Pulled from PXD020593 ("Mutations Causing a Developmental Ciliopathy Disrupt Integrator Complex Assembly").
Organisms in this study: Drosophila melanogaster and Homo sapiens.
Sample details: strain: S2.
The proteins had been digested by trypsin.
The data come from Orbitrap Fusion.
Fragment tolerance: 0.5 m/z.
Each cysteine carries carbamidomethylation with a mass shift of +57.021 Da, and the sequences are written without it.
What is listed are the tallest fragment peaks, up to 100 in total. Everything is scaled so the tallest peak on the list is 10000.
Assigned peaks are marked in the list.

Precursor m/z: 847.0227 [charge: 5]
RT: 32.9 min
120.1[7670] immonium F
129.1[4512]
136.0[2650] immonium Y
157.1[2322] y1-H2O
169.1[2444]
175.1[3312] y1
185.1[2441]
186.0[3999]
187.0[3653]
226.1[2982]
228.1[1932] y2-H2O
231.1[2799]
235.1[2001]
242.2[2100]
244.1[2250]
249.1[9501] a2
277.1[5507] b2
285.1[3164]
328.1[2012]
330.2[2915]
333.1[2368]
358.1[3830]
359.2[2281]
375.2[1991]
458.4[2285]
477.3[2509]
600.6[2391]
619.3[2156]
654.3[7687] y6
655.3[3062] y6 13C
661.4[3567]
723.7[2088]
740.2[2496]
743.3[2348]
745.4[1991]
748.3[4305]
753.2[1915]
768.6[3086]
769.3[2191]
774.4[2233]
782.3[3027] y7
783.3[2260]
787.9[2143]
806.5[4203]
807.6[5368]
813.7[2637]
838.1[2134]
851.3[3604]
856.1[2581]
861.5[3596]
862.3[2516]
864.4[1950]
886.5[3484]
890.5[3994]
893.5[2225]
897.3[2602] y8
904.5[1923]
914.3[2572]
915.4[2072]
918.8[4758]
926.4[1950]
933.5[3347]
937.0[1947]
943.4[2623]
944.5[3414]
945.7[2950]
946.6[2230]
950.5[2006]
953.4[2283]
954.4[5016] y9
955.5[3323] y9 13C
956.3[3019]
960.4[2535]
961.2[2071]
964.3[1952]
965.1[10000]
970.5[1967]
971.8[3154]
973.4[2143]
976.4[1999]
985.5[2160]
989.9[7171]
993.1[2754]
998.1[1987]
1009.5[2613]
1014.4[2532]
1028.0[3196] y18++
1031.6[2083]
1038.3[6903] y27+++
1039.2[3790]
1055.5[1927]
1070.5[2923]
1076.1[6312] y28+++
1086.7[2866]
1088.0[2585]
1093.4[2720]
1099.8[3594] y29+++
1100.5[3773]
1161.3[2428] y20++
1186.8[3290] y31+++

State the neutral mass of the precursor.
Using (m/z − 1.00728) × 5, the mass is 4230.077 Da.

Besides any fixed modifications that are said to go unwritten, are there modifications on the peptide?
No.

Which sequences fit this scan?
* EFVGQINFAIASKDDFQHELNEYGYDFVGDKPVVLAR (99%)

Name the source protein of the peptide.
Protein disulfide-isomerase (Q9TWZ1, Drosophila melanogaster), residues 283 to 319 (shared; other genes: 1).

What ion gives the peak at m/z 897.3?
The ion at m/z 897.3 is y8, corresponding to the last 8 residues (DKPVVLAR), charge 1+.

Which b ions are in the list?
b2.